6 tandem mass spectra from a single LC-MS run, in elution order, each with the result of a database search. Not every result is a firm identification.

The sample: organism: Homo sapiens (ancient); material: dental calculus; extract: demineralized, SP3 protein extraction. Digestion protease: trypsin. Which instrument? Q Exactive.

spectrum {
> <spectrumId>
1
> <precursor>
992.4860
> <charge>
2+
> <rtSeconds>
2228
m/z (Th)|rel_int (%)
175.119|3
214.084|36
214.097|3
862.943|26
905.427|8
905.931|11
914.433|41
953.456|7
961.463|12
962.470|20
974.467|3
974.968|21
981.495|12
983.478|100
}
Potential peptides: no confident match

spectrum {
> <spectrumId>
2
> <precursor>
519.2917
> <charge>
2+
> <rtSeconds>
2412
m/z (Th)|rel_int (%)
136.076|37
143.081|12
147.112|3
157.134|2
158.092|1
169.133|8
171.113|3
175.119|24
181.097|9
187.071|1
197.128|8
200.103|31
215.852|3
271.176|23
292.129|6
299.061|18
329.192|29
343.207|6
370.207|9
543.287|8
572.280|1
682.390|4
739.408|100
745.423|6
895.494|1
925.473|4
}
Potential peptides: {"AAGVPVVDGPR": 0.90}
Identified fragments: y1 at 175.119 | y3 at 329.192 | y5 at 543.287 | y7 at 739.408 | y7²⁺ at 370.207 | y9 at 895.494 | b2 at 143.081 | b3 at 200.103 | y1-NH3 at 158.092 | int. VP-CO at 169.133 | int. VP at 197.128

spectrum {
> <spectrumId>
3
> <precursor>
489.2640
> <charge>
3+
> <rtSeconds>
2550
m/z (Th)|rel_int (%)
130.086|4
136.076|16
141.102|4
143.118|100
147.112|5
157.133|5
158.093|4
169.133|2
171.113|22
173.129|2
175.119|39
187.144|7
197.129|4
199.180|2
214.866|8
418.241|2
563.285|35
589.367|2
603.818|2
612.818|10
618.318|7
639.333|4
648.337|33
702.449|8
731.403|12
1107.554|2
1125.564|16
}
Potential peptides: no peptide assigned

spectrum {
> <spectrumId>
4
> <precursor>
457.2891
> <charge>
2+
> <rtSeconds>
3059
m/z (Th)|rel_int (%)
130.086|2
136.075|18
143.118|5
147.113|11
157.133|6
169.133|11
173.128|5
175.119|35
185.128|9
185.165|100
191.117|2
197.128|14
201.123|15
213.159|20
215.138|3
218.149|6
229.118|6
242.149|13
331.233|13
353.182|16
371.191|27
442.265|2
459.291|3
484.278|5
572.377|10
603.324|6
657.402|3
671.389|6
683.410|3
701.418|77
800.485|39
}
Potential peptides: {"IVEIQLAK": 0.99}
Identified fragments: y1 at 147.113 | y2 at 218.149 | y3 at 331.233 | y4 at 459.291 | y5 at 572.377 | y6 at 701.418 | y7 at 800.485 | b2 at 213.159 | y1-NH3 at 130.086 | y2-NH3 at 201.123 | y4-NH3 at 442.265 | y6-H2O at 683.410 | a2 at 185.165 | int. LA-CO at 157.133 | int. LA at 185.128 | int. VE at 229.118 | int. IQ at 242.149 | int. EIQ-H2O at 353.182 | int. EIQ at 371.191 | int. EIQL at 484.278

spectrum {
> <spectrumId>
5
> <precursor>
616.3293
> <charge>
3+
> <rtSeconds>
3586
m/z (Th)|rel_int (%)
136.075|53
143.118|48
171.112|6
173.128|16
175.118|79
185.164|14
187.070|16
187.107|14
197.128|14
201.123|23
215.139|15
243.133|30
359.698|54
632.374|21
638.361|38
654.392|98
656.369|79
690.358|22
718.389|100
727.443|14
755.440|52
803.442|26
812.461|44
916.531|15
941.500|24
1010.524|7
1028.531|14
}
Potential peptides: {"RLDLGTVGESTPM[+15.9949]LSVR": 0.90}
Identified fragments: y1 at 175.118 | y6 at 718.389 | y6²⁺ at 359.698 | b6 at 656.369 | b7 at 755.440 | b8 at 812.461 | b9 at 941.500 | b10 at 1028.531 | y6-CH4SO at 654.392 | b6-H2O at 638.361 | b10-H2O at 1010.524 | a7 at 727.443 | int. LG-CO at 143.118 | int. LG at 171.112 | int. TV-CO at 173.128 | int. GE at 187.070 | int. SV at 187.107 | int. TV at 201.123

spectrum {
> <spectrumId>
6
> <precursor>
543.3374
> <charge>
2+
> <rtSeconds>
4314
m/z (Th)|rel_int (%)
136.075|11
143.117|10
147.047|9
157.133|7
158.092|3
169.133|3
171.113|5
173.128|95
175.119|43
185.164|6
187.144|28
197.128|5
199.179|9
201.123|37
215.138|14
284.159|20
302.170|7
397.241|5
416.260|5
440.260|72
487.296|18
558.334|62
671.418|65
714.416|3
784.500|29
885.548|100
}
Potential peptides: {"TVTLLAALQR": 0.99}
Identified fragments: y1 at 175.119 | y3 at 416.260 | y4 at 487.296 | y5 at 558.334 | y6 at 671.418 | y7 at 784.500 | y8 at 885.548 | b2 at 201.123 | b3 at 302.170 | y1-NH3 at 158.092 | b3-H2O at 284.159 | b4-H2O at 397.241 | a2 at 173.128 | int. TL-CO at 187.144 | int. TL-H2O at 197.128 | int. TL at 215.138